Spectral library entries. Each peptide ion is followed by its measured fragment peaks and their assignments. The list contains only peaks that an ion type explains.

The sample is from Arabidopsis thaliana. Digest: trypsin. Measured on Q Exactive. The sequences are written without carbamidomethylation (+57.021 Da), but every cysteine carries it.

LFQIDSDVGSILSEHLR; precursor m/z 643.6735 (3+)
(158.093,2%) [y1-NH3+]
(173.128,6%) [internal SI-CO]
(175.119,67%) [y1+]
(201.124,15%) [internal SI]
(214.155,22%) [internal QI-CO]
(229.120,10%) [internal ID]
(233.165,57%) [a2+]
(242.151,5%) [internal QI]
(261.159,17%) [b2+]
(276.134,27%) [internal FQ]
(288.204,10%) [y2+]
(300.084,10%) [internal DSD-H2O]
(318.094,19%) [internal DSD]
(389.214,16%) [b3+]
(425.263,20%) [y3+]
(431.177,2%) [internal IDSD]
(554.304,10%) [y4+]
(641.340,73%) [y5+]
(754.422,81%) [y6+]
(826.416,2%) [y15-NH3++]
(867.514,25%) [y7+]
(954.542,23%) [y8+]
(1011.560,100%) [y9+]
(1110.626,20%) [y10+]
(1312.676,3%) [y12+]
(1427.718,17%) [y13+]
Confidence in the match: almost certain

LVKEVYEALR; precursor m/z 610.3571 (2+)
(86.097,100%) [immonium L/I]
(102.055,9%) [immonium E]
(112.087,6%) [immonium R-NH3]
(136.076,64%) [immonium Y]
(158.092,3%) [y1-NH3+]
(175.119,47%) [y1+]
(185.165,22%) [a2+]
(359.241,4%) [y3+]
(431.240,6%) [b7++]
(504.284,7%) [y8++]
(651.346,20%) [y5+]
(750.414,28%) [y6+]
(861.447,4%) [y7-H2O+]
(879.457,38%) [y7+]
(1007.543,29%) [y8+]
Confidence in the match: almost certain